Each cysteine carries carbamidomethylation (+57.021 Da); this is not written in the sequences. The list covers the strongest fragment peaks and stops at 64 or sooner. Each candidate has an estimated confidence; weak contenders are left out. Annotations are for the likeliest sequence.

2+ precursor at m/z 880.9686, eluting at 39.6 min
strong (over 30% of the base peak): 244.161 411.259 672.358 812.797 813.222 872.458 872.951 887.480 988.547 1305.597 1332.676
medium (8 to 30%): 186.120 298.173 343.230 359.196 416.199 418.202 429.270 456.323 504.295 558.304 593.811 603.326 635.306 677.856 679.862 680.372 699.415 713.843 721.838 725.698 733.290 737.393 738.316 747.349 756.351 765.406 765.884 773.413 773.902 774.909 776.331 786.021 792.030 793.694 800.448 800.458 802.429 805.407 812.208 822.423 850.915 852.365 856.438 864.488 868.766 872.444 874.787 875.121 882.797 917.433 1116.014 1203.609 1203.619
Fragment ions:
- y2, 244.161
- y12, 1332.676
- y8, 887.480
- y9, 988.547
- precursor-NH3++, 872.458
- b6, 672.358
- b4-H2O, 411.259
- b12, 1305.597
- b4, 429.270
- y3, 343.230
- b8-H2O, 856.438
- y11-NH3++, 593.811
- y7, 800.448
- b5, 558.304
- y14++, 773.902
- y11, 1203.619
- b7, 773.413
- y6, 699.415
- y4, 456.323
- b3-H2O, 298.173
Proposed peptides: {"TITIENTTSTNEIVPK": "99%"}
Modifications: none; Mass error: +1.3 ppm; Share of listed intensity explained: 39%; Bond coverage: 11 of 15; Protein match: Exosome complex component Csl4 (NEF87_001958, A0ABY6HQ78); Protein positions: 53-68; Species: Candidatus Lokiarchaeum; Measured neutral mass: 1759.923 Da

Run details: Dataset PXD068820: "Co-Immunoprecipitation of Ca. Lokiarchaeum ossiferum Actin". This sample is of Candidatus Lokiarchaeum ossiferum origin. Conditions of this sample: material: formaldehyde-crosslinked cell lysate; treatment: anti-Lokiactin antibody pull-down; extract: immunoprecipitation, on-bead digest. The proteins had been digested by trypsin. Measured on timsTOF HT.